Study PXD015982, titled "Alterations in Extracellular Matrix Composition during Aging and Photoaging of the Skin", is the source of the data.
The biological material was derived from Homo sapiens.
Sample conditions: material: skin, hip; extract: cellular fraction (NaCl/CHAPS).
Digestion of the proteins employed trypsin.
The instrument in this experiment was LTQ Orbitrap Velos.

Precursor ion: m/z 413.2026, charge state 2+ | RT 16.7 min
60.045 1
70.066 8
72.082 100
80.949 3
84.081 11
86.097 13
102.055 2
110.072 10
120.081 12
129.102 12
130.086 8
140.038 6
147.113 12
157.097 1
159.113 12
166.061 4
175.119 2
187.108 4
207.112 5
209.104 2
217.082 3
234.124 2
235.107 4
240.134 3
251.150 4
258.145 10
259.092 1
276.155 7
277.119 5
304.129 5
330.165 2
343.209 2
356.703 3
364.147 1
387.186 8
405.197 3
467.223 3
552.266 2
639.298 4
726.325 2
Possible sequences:
1) VSSFEEK	99%
Chemical formula: C36H56N8O14
Mass error: -1.2 ppm
Bonds covered: 6 of 6
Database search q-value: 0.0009
From protein: Malate dehydrogenase, mitochondrial (MDH2, P40926)
Residues: 308-314
Measured neutral mass: 824.391 Da
Order not fixed by the main ion series: none
Ions assigned:
  147.11 y1 +K
  276.16 y2 +E
  405.20 y3 +E
  552.27 y4 +F
  639.30 y5 +S
  726.33 y6 +S
  187.11 b2 +VS
  129.10 y1-H2O
  130.09 y1-NH3
  258.15 y2-H2O
  387.19 y3-H2O
  159.11 a2
  207.11 int. SF-CO
  235.11 int. SF
  259.09 int. EE
  277.12 int. FE
  364.15 int. SFE
  60.05 imm. S
  72.08 imm. V
  84.08 imm. K-NH3
  102.06 imm. E
  120.08 imm. F